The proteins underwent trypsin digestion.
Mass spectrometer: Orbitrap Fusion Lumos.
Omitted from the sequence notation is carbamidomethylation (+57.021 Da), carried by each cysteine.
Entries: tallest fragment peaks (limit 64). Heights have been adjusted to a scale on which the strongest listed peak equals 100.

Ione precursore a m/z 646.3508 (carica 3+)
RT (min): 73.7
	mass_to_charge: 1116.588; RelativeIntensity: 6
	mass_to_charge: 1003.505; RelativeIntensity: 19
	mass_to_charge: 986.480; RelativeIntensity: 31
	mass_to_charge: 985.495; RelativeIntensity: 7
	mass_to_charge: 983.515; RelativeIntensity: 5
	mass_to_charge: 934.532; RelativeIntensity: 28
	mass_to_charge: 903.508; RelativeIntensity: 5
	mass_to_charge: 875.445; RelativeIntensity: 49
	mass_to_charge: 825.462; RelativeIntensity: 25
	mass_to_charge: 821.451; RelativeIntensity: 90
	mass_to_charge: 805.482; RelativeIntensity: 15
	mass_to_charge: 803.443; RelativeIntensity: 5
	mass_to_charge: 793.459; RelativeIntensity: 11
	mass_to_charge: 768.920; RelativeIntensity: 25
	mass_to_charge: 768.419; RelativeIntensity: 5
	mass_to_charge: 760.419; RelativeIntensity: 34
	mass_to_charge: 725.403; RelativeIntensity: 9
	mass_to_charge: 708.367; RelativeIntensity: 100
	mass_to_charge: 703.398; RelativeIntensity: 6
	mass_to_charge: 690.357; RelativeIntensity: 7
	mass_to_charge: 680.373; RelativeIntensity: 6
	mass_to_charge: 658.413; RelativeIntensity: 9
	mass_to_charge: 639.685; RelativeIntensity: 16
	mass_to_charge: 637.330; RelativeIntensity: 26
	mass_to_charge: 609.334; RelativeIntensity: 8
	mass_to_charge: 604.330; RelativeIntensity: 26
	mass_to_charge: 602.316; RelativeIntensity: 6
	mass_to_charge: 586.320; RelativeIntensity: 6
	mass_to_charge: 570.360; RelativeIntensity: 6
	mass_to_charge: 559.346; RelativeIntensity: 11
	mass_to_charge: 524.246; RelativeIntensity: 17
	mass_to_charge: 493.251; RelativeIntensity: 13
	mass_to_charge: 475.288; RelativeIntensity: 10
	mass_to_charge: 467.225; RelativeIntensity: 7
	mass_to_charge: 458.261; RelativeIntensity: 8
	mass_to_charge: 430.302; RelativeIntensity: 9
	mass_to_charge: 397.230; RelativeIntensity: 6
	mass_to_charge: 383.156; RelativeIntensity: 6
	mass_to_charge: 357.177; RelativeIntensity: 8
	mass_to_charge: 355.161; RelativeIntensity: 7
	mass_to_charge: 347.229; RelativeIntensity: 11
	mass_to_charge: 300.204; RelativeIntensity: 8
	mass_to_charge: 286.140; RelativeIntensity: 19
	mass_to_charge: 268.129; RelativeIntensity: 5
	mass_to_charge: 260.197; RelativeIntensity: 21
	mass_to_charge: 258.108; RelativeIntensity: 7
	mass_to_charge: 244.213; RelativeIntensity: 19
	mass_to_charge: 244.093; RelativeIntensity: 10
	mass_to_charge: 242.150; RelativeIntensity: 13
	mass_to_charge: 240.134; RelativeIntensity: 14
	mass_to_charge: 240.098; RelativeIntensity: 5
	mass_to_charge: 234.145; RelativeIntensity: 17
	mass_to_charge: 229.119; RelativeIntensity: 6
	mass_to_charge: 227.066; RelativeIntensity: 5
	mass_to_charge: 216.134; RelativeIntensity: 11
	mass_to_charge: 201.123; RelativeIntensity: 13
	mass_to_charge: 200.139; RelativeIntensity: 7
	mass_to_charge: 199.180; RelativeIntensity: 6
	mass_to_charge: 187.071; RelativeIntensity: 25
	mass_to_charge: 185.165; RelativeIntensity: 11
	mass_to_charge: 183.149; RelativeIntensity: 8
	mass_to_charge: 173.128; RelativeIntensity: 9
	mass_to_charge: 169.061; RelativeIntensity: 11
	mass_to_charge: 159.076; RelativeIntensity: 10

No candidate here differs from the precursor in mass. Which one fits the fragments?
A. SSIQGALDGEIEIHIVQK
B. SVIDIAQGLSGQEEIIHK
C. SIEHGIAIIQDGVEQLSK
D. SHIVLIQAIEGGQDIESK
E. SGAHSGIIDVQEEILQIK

C fits best.

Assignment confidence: confident, 99%
Peaks accounted for:
708.37,b7
821.45,b8
875.45,y8
760.42,y7
986.48,y9-NH3
934.53,b9
637.33,b6
604.33,y5
1003.51,y9
286.14,internal-GVE
234.15,y2
524.25,b5
493.25,y9-H2O++
242.15,internal-IQ
201.12,b2
347.23,y3
216.13,y2-H2O
793.46,a8
475.29,y4
244.09,internal-QD
173.13,a2
458.26,y4-NH3
357.18,internal-IQD
609.33,a6
258.11,internal-EQ
985.50,y9-H2O
467.23,b4
690.36,b7-H2O
703.40,y6
229.12,internal-VE
586.32,y5-H2O
680.37,a7
1116.59,y10
240.10,internal-EQ-H2O
268.13,internal-GVE-H2O
803.44,b8-H2O